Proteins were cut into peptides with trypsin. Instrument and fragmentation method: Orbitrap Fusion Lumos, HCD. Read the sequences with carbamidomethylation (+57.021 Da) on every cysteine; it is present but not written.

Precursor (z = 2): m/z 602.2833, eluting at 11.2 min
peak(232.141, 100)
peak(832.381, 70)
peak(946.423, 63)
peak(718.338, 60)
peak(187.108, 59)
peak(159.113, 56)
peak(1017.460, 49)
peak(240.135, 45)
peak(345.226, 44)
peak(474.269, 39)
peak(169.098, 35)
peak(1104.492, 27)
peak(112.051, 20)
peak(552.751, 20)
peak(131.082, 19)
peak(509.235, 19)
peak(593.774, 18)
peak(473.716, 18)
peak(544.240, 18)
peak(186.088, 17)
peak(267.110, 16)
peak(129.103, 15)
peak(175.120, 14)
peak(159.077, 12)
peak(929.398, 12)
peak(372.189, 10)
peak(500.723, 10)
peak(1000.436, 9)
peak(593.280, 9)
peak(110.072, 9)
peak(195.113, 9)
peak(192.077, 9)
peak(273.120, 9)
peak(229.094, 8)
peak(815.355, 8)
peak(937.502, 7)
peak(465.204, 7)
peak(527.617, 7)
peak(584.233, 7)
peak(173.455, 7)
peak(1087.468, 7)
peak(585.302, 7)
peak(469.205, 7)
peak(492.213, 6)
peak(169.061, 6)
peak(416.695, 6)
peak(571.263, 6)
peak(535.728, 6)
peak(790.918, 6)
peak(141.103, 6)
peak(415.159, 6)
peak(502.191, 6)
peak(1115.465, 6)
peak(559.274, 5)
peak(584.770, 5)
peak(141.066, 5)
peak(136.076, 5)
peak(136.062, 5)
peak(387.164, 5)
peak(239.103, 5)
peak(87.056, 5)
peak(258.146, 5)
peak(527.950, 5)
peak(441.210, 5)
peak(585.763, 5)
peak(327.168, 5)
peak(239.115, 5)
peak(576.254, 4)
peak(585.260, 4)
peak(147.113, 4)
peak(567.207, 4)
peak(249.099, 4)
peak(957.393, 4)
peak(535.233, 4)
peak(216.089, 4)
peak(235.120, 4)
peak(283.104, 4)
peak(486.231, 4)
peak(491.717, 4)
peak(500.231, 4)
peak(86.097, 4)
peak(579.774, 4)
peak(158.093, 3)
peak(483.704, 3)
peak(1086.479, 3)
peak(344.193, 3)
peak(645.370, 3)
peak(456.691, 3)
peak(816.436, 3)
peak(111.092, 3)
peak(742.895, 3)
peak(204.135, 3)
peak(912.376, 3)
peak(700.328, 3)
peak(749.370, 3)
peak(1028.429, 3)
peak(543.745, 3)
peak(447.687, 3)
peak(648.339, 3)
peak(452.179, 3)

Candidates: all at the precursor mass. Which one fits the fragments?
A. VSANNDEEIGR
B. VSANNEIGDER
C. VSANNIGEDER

A, which is VSANNDEEIGR.

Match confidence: almost certain
Matched peaks:
86.097,imm. L/I
87.056,imm. N
131.082,int(SA-CO)
141.066,int(SA-H2O)
158.093,y1-NH3
159.077,int(SA)
159.113,a2
169.098,b2-H2O
175.120,y1
186.088,int(AN)
187.108,b2
229.094,int(NN)
232.141,y2
240.135,b3-H2O
258.146,b3
273.120,int(SAN)
344.193,a4
345.226,y3
372.189,b4
387.164,int(SANN)
415.159,int(ANND)
416.695,y7 2+
465.204,y8-NH3 2+
469.205,b5-NH3
473.716,y8 2+
474.269,y4
486.231,b5
500.231,y9-H2O 2+
500.723,y9-NH3 2+
509.235,y9 2+
543.745,y10-H2O 2+
544.240,y10-NH3 2+
552.751,y10 2+
584.233,b6-NH3
585.302,y5-H2O
593.280,precursor-H2O 2+
593.774,precursor-NH3 2+
700.328,y6-H2O
718.338,y6
815.355,y7-NH3
832.381,y7
929.398,y8-NH3
946.423,y8
1000.436,y9-NH3
1017.460,y9
1086.479,y10-H2O
1087.468,y10-NH3
1104.492,y10